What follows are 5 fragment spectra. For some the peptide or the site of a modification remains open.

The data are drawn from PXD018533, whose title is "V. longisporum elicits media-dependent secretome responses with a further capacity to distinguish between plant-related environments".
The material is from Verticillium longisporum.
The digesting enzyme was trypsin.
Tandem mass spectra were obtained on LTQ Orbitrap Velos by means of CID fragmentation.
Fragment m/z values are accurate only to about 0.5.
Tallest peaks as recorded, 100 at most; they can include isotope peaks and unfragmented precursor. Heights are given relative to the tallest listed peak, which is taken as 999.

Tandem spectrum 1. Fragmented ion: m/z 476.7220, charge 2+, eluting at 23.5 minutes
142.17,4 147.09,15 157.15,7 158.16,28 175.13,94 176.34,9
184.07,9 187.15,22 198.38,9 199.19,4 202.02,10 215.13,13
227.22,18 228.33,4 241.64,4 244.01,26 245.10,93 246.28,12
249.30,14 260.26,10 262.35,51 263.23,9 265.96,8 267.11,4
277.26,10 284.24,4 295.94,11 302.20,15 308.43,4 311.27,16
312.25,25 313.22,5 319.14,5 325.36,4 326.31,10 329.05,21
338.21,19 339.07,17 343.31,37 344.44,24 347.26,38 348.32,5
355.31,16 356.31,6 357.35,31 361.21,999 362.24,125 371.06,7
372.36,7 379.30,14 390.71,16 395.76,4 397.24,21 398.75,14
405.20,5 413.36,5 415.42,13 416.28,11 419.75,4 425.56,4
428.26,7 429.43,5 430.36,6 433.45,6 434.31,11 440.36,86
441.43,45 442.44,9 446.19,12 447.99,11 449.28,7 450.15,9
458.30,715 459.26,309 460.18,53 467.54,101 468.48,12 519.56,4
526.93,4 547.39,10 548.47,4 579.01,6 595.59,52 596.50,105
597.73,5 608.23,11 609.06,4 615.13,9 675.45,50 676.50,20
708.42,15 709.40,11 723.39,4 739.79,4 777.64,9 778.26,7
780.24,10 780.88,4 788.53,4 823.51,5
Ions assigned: 158.16 is y1-NH3, 175.13 is y1, 357.35 is b4, 467.54 is y3, 468.48 is y3 M+1, 596.50 is y4
Candidates, best first:
#1 GDALQ[+0.9840]EYR (0.90)
Molecular formula: C40H61N11O16
Calculated monoisotopic mass: 951.4298 Da
Bonds covered: 3 of 7

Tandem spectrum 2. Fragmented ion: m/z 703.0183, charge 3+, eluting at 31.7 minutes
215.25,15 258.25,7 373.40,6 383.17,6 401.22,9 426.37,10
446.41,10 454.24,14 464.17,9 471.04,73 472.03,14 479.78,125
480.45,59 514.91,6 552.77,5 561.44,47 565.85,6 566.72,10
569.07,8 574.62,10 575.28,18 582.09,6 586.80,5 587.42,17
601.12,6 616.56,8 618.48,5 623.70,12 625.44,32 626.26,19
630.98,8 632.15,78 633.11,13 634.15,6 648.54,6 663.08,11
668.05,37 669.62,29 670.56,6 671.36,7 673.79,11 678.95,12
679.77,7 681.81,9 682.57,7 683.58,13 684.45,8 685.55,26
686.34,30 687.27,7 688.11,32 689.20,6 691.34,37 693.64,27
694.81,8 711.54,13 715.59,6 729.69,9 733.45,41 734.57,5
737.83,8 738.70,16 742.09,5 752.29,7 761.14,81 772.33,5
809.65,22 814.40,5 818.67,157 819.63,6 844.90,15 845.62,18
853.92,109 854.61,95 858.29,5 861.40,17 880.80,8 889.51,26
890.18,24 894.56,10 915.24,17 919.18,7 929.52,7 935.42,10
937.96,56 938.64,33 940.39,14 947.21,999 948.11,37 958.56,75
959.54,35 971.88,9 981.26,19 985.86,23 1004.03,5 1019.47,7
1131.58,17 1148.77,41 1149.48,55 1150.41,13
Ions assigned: 479.78 is y8++, 561.44 is y9++, 625.44 is y10++, 686.34 is b7, 687.27 is b7 M+1, 688.11 is b13++, 733.45 is y6, 734.57 is y6 M+1, 761.14 is y13++, 818.67 is y14++, 853.92 is y15++, 889.51 is y16++, 937.96 is y17-H2O++, 947.21 is y17++, 958.56 is y8, 959.54 is y8 M+1, 1149.48 is b11, 1150.41 is b11 M+1
Candidates, best first:
#1 TLN[+0.9840]AADVGDKYPQTPM[+15.9949]QIK (0.90)
Molecular formula: C91H147N23O32S
Calculated monoisotopic mass: 2106.0303 Da
Bonds covered: 10 of 18
Protein: Crh-like protein (HYQ45_010289, A0A8I3APJ3)

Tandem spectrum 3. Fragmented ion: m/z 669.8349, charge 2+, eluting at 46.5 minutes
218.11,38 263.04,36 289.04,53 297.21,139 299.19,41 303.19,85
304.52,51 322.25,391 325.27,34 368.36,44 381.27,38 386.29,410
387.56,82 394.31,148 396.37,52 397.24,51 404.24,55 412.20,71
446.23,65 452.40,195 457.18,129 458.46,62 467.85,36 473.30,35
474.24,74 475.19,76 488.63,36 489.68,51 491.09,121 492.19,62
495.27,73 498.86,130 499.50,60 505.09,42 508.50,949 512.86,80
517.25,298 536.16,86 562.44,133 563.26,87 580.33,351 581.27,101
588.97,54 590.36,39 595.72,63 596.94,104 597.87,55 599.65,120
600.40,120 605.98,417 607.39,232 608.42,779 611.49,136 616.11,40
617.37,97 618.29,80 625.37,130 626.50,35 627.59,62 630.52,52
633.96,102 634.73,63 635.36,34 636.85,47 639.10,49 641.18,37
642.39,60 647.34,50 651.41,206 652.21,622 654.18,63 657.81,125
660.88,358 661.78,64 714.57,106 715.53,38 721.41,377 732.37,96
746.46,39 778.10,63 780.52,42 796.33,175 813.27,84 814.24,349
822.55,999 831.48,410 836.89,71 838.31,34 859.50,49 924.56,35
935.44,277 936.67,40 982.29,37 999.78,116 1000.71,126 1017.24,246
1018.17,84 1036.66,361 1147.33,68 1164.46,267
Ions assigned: 303.19 is b3, 322.25 is y2, 386.29 is b4-H2O, 404.24 is b4, 508.50 is y3, 517.25 is b5, 600.40 is b6-H2O, 605.98 is y9++, 607.39 is y4, 660.88 is precursor-H2O++, 721.41 is y5, 732.37 is b7, 822.55 is y6, 831.48 is b8, 935.44 is y7, 1036.66 is y8, 1164.46 is b10
Candidates, best first:
#1 GAC[+71.0371]TLTNVWFR (0.90)
Molecular formula: C60H91N17O16S
Calculated monoisotopic mass: 1337.6550 Da
Bonds covered: 9 of 10

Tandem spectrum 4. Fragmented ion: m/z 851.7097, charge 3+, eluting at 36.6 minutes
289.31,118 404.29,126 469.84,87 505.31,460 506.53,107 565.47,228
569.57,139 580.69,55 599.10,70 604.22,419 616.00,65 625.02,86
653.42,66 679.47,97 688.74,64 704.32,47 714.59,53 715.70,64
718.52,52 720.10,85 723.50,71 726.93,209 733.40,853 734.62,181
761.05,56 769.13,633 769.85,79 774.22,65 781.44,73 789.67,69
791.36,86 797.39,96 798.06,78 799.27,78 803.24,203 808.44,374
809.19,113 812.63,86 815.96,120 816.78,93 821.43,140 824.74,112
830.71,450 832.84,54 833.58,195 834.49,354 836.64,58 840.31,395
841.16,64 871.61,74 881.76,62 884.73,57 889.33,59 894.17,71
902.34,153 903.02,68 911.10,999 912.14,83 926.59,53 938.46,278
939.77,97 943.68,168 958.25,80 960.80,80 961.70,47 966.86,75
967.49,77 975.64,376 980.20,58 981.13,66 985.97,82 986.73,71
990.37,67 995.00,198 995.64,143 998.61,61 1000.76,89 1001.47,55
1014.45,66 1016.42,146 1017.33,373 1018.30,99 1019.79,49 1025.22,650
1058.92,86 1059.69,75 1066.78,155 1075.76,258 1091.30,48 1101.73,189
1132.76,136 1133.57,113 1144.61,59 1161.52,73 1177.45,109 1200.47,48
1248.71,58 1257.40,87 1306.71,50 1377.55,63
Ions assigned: 289.31 is y3, 404.29 is y4, 469.84 is b8++, 505.31 is y5, 565.47 is b5, 604.22 is y6, 625.02 is b10++, 653.42 is y12++, 726.93 is y13++, 733.40 is y7, 769.13 is b12++, 791.36 is b7, 797.39 is b13++, 808.44 is y14++, 911.10 is b15++, 938.46 is b8, 975.64 is b16++, 985.97 is y17-H2O++, 995.00 is y17++, 1017.33 is y10, 1018.30 is y10 M+1, 1025.22 is b17++, 1075.76 is b18++, 1101.73 is b9, 1161.52 is b20++, 1177.45 is y11, 1248.71 is b10
Candidates, best first:
#1 AHLNEPEFYM[+15.9949]QC[+57.0215]GNIEVTN[+0.9840]GGR (0.95)
Molecular formula: C107H161N31O38S2
Calculated monoisotopic mass: 2552.1060 Da
Bonds covered: 14 of 21

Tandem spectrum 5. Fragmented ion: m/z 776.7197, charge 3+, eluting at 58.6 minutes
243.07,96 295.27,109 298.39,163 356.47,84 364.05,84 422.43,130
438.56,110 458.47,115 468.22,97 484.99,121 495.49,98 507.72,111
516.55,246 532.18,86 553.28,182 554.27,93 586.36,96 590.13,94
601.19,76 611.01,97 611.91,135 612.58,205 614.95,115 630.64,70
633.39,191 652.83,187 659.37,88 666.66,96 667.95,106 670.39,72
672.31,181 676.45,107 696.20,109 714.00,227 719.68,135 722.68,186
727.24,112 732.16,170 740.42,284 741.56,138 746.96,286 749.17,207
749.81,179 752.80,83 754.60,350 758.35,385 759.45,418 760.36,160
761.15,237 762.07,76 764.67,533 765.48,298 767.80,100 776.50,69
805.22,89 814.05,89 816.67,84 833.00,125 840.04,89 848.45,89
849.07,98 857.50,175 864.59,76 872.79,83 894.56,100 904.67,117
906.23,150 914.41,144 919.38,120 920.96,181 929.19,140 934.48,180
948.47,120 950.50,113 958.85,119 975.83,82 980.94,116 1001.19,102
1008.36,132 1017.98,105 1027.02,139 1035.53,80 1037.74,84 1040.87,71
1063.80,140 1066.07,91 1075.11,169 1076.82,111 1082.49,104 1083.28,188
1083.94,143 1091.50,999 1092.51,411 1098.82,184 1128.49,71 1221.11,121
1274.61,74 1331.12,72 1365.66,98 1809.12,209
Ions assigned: 532.18 is b11++, 633.39 is y12++, 722.68 is y22+++, 727.24 is b14++, 740.42 is y14++, 759.45 is y8-H2O, 760.36 is y8-H2O M+1, 833.00 is y16++, 919.38 is b18++, 1083.28 is y22++, 1091.50 is b22++
Candidates, best first:
#1 YIGGDTGGKITFQNVQSASAGEK (0.50)